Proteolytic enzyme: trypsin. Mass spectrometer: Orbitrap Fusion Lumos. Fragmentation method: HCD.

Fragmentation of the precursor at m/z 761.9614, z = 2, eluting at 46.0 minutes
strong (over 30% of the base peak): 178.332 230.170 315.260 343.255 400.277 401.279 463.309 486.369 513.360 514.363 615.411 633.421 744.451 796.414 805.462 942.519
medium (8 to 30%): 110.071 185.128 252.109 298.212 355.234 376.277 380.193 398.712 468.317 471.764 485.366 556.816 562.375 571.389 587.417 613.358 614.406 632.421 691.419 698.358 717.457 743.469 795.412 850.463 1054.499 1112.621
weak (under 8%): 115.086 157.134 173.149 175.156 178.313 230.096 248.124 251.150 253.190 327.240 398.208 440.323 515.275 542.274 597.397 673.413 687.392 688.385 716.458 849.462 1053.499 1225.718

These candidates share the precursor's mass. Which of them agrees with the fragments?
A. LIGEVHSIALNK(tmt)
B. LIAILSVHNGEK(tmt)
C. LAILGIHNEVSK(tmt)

Choice C (LAILGIHNEVSK(tmt)). Totals of matched b and y ions: 1 for A, 6 for B and 14 for C.

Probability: 0.99
Ion assignments: 110.071 is immonium H, 157.134 is a2, 185.128 is b2, 230.170 is intact tag, 298.212 is b3, 355.234 is internal-AILG, 376.277 is y1, 440.323 is a5, 463.309 is y2, 468.317 is b5, 471.764 is y6++, 556.816 is y8++, 562.375 is y3, 613.358 is y9++, 673.413 is y4-H2O, 691.419 is y4, 805.462 is y5, 942.519 is y6, 1112.621 is y8, 1225.718 is y9